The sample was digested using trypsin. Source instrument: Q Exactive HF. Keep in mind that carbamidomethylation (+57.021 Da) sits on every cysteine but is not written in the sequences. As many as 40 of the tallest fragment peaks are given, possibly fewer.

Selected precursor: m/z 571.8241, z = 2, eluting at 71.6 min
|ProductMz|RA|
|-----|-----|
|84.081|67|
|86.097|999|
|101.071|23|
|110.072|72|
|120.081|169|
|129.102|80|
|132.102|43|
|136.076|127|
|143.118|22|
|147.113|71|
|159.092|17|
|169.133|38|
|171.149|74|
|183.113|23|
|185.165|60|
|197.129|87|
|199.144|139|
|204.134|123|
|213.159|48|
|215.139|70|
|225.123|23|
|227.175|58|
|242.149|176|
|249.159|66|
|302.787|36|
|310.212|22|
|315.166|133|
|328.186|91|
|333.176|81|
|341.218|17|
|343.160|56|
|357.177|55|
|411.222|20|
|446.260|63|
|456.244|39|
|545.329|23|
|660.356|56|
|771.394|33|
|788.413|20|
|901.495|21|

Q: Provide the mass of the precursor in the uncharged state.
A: Neutral mass = 2 × (m/z − 1.00728) = 1141.634 Da.

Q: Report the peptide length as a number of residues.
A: Peptide length = 11 residues.

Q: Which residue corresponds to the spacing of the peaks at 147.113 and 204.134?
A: The gap comes to 57.021. The residue that fits is glycine (G), residue mass 57.021.

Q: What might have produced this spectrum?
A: AGILQDVIEGK 0.99

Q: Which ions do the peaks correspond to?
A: 84.081 is immonium K-NH3; 86.097 is immonium L/I; 101.071 is a2; 129.102 is y1-H2O; 147.113 is y1; 185.165 is VI-CO internal; 204.134 is y2; 213.159 is VI internal; 227.175 is IL internal; 242.149 is b3; 315.166 is y3-H2O; 328.186 is DVI internal; 333.176 is y3; 343.160 is QDV internal; 357.177 is LQD internal; 446.260 is y4; 456.244 is LQDV internal; 545.329 is y5; 660.356 is y6; 771.394 is y7-NH3; 788.413 is y7; 901.495 is y8